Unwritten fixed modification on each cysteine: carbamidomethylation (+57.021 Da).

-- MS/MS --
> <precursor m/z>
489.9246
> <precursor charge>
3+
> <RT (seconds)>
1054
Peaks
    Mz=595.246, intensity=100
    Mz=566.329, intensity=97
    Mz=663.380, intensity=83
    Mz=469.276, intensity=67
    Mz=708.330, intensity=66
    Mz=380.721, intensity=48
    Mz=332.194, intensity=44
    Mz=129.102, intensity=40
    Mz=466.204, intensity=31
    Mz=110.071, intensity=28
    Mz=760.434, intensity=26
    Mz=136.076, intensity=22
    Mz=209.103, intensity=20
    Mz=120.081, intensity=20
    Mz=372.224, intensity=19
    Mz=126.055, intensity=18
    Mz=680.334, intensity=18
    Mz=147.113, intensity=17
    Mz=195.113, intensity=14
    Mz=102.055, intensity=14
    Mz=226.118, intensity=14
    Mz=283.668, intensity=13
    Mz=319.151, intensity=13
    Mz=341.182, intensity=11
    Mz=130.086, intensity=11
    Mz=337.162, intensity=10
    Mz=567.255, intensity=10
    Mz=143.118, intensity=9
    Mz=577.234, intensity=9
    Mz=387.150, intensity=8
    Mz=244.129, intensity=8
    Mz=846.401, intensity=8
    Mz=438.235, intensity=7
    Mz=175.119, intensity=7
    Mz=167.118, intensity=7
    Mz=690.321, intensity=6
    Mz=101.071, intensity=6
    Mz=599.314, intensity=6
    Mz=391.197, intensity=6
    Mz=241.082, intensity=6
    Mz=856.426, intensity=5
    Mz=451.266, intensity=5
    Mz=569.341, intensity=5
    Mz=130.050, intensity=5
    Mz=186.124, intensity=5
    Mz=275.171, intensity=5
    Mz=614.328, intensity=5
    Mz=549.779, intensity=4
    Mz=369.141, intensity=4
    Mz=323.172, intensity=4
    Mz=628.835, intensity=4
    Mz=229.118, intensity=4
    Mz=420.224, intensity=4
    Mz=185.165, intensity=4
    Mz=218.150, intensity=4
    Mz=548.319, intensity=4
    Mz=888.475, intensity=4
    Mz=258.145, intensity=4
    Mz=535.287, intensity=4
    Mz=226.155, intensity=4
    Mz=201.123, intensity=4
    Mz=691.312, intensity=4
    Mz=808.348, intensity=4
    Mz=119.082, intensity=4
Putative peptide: HAQEELPPPPPQK
Estimated confidence: 0.99
Lower-ranked matches: none
PTMs: none
Elemental formula: C66H102N18O20
Theoretical neutral mass: 1466.7518 Da
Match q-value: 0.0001
Species: Homo sapiens
Observed mass: 1466.752 Da
Order taken from the database: H1-A2
Peak assignments:
y1 +K 147.113
y2 +Q 275.171
y3 +P 372.224
y4 +P 469.276
y5 +P 566.329
y5²⁺ 283.668
y6 +P 663.380
y6²⁺ 332.194
y7 +P 760.434
y7²⁺ 380.721
b2 +HA 209.103
b3 +Q 337.162
b4 +E 466.204
b5 +E 595.246
b6 +L 708.330
y1-H2O 129.102
y1-NH3 130.086
y2-NH3 258.145
y4-H2O 451.266
b3-H2O 319.151
b5-H2O 577.234
b6-H2O 690.321
a5 567.255
a6 680.334
internal PP-CO 167.118
internal PP 195.113
internal PQ 226.118
internal PPQ 323.172
internal QEE-H2O 369.141
internal QEE 387.150
internal PPPQ 420.224
internal PPPPPQ 614.328
imm Q 101.071
imm E 102.055
imm H 110.071

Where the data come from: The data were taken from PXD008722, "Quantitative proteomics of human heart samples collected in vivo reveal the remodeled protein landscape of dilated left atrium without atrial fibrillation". This sample is of Homo sapiens origin. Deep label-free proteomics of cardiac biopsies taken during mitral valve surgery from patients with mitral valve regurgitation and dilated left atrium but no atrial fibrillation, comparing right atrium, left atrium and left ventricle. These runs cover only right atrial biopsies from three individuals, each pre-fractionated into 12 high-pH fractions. Recorded for this sample: material: right atrium biopsy; clinical group: mitral valve regurgitation; fraction: 10. The proteins were cleaved with trypsin. Setup: Q Exactive, HCD.